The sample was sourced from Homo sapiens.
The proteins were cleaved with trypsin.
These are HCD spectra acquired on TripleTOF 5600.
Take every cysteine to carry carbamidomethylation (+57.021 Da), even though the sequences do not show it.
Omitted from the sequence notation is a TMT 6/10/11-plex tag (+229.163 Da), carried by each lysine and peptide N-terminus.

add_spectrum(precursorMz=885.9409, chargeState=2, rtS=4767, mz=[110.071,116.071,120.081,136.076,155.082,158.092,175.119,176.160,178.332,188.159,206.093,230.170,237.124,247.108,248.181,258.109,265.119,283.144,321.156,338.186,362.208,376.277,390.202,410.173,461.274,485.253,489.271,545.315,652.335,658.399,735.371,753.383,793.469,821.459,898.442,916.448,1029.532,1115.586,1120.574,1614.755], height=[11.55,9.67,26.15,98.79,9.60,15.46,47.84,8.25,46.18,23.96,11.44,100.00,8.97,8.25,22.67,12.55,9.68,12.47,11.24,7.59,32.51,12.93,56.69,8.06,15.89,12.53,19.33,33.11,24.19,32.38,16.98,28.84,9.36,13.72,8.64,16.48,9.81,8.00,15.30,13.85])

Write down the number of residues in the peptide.
It has 11 residues.

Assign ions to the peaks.
y1 = 175.119; y2 = 338.186; y3 = 485.253; b1 = 390.202; b2 = 489.271; b3 = 652.335; b4 = 753.383; b5 = 916.448; b6 = 1029.532; y1-NH3 = 158.092; y2-NH3 = 321.156; b4-H2O = 735.371; b5-H2O = 898.442; a1 = 362.208; a2 = 461.274; int. YT-CO = 237.124; int. YT-H2O = 247.108; int. QE = 258.109; int. YT = 265.119; imm. F = 120.081; imm. Y = 136.076; tag ion = 230.170

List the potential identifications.
CVYTYIQEFYR (confidence 99%)

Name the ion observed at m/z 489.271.
The ion at m/z 489.271 is b2, corresponding to the first 2 residues (CV), charge 1+.